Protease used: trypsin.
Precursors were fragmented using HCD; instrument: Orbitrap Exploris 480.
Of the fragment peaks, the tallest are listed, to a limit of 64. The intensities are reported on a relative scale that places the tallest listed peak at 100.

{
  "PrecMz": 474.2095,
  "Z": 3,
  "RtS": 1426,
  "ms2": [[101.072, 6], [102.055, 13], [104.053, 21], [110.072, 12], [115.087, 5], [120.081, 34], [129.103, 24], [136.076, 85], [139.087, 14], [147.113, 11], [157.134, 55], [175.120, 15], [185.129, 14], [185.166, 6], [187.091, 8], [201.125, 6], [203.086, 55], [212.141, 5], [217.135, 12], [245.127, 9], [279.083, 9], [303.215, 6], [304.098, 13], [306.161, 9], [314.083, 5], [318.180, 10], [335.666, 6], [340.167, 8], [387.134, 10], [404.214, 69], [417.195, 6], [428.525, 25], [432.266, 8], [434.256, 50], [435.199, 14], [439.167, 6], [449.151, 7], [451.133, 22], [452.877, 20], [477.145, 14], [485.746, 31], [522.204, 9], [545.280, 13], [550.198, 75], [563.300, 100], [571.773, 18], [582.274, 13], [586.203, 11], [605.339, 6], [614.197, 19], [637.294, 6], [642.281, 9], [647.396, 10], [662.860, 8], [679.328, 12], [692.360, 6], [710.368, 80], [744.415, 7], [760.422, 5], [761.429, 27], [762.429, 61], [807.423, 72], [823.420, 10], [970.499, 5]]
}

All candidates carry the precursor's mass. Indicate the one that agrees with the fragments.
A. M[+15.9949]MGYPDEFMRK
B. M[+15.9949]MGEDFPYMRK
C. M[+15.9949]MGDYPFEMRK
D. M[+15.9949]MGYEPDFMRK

Which one? C, M[+15.9949]MGDYPFEMRK. Totals of matched b and y ions: 7 for A, 6 for B, 13 for C and 6 for D.

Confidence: very likely
Not ruled out: MM[+15.9949]GDYPFEMRK (long shot)
Identified fragments (top candidate): 102.055 (Imm-E); 104.053 (Imm-M); 120.081 (Imm-F); 129.103 (y1-H2O+); 136.076 (Imm-Y); 147.113 (y1+); 217.135 (internal PF-CO); 245.127 (internal PF); 279.083 (b2+); 303.215 (y2+); 304.098 (internal MGD); 387.134 (b4-CH4SO+); 404.214 (y6++); 417.195 (internal EMR); 434.256 (y3+); 451.133 (b4+); 452.877 (precursor-CH4SO+++); 485.746 (y7++); 550.198 (b5-CH4SO+); 563.300 (y4+); 571.773 (y9++); 586.203 (a5+); 614.197 (b5+); 637.294 (y10++); 692.360 (y5-H2O+); 710.368 (y5+); 807.423 (y6+)